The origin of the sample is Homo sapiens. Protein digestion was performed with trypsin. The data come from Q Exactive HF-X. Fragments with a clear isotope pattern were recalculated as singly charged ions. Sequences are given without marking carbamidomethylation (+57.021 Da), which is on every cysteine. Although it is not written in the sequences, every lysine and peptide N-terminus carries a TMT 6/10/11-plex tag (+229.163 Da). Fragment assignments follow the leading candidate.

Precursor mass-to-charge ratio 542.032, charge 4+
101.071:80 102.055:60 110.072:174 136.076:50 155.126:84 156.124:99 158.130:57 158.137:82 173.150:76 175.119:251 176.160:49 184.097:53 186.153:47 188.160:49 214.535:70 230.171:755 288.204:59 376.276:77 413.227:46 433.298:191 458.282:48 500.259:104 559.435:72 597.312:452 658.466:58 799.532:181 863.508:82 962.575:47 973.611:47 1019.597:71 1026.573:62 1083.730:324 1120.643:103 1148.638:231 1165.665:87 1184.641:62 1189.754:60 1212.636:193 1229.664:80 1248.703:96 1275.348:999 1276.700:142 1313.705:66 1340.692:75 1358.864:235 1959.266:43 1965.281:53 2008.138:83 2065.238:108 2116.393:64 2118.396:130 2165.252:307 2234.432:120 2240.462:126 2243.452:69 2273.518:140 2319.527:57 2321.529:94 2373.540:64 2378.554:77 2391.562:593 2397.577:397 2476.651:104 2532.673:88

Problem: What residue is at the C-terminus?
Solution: That is arginine (R).

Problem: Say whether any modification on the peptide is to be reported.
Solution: Yep: oxidation on M1.

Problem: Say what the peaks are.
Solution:
175.119 → y1 +R
413.227 → y3 +TH
500.259 → y4 +S
597.312 → y5 +P
863.508 → b3 +M[+15.9949]KE
1026.573 → b4 +Y
1212.636 → b6 +GE
1340.692 → b7 +Q
962.575 → b4-CH4SO
1019.597 → b5-CH4SO
1148.638 → b6-CH4SO
1276.700 → b7-CH4SO
1184.641 → a6
101.071 → imm Q
102.055 → imm E
110.072 → imm H
136.076 → imm Y
230.171 → tag ion

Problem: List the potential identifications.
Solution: {"M[+15.9949]KEYGEQIDPSTHR": "99%"}